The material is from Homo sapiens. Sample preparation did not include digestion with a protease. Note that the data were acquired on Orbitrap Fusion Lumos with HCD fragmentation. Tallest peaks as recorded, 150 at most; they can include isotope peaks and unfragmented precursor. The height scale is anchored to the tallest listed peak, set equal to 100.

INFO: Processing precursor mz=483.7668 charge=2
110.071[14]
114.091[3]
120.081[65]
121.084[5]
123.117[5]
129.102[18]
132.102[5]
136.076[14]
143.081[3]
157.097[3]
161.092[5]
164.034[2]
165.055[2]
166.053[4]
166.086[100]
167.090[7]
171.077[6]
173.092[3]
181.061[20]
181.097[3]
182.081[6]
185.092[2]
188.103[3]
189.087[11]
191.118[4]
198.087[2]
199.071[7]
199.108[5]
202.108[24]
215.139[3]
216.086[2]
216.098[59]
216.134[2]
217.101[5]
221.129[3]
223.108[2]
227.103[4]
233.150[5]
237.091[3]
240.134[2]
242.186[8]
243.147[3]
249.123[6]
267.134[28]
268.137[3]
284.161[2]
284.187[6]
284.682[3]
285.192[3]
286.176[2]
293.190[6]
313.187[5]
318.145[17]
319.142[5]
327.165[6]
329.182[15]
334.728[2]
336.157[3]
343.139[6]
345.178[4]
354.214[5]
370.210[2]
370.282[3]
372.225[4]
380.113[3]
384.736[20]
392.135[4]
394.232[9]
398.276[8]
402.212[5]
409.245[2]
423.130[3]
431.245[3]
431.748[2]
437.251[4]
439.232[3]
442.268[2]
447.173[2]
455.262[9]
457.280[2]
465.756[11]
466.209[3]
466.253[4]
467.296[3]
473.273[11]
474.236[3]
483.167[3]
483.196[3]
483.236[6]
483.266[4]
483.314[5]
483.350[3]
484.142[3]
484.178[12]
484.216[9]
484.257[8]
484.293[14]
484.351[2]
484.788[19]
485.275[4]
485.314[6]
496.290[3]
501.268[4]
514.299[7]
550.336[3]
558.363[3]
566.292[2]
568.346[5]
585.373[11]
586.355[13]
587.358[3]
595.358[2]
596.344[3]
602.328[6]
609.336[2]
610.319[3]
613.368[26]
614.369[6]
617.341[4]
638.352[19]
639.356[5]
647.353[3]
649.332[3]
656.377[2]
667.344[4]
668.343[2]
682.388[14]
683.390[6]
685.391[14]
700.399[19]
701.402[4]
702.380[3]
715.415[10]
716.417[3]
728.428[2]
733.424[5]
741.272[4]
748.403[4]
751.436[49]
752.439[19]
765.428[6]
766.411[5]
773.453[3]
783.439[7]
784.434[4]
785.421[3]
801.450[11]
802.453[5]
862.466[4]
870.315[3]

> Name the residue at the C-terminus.
Phenylalanine, symbol F.

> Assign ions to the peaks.
166.086 y1 +F, 267.134 y2 +T, 638.352 y6, 751.436 y7 +L, 216.098 b2 +SQ, 329.182 b3 +L, 457.280 b4 +K, 514.299 b5 +G, 613.368 b6 +V, 700.399 b7 +S, 801.450 b8 +T, 249.123 y2-H2O, 336.157 y3-H2O, 733.424 y7-H2O, 862.466 y8-NH3, 431.245 y8-H2O^2, 198.087 b2-H2O, 199.071 b2-NH3, 496.290 b5-H2O, 595.358 b6-H2O, 596.344 b6-NH3, 682.388 b7-H2O, 783.439 b8-H2O, 188.103 a2, 585.373 a6, 773.453 a8, 129.102 int. GV-CO, 157.097 int. GV, 161.092 int. ST-CO, 171.077 int. ST-H2O, 189.087 int. ST, 242.186 int. LK, 285.192 int. KGV, 345.178 int. GVST, 372.225 int. KGVS, 398.276 int. LKGV, 120.081 immonium F, 121.084 immonium F 13C, 167.090 y1 13C, 217.101 b2 13C, 268.137 y2 13C, 431.748 y8-H2O^2 13C, 614.369 b6 13C, 639.356 y6 13C, 683.390 b7-H2O 13C, 701.402 b7 13C, 752.439 y7 13C, 802.453 b8 13C

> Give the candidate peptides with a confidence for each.
SQLKGVSTF
Match confidence: secure

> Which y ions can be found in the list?
y1, y2, y6 and y7.